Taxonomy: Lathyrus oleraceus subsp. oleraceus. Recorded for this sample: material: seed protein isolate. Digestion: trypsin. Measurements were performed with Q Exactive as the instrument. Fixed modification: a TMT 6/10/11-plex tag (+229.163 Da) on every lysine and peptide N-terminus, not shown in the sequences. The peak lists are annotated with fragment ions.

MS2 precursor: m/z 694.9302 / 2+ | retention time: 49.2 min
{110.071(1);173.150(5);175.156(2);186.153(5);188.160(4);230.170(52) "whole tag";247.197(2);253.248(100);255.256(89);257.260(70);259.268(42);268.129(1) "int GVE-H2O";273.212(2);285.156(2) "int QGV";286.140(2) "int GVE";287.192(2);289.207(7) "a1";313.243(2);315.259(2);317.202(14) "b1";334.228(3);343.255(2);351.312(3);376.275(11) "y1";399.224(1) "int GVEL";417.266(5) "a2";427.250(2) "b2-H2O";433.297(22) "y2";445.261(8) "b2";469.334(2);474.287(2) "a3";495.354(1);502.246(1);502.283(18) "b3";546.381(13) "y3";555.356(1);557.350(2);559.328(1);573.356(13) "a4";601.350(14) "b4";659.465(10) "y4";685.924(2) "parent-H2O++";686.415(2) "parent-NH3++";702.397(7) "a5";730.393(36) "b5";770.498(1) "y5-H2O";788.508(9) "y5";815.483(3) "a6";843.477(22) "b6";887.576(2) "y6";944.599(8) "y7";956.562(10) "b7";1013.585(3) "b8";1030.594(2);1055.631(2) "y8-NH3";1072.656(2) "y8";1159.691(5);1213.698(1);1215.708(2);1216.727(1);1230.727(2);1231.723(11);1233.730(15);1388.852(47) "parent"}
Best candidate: SQGVELLGK (near certain)
PTMs: only the fixed ones | Calculated mass: 1387.8441 Da | Precursor error: +1.3 ppm | Bond coverage: 8 of 8 | Taxon: Pisum sativum | Order not shown by the fragments: none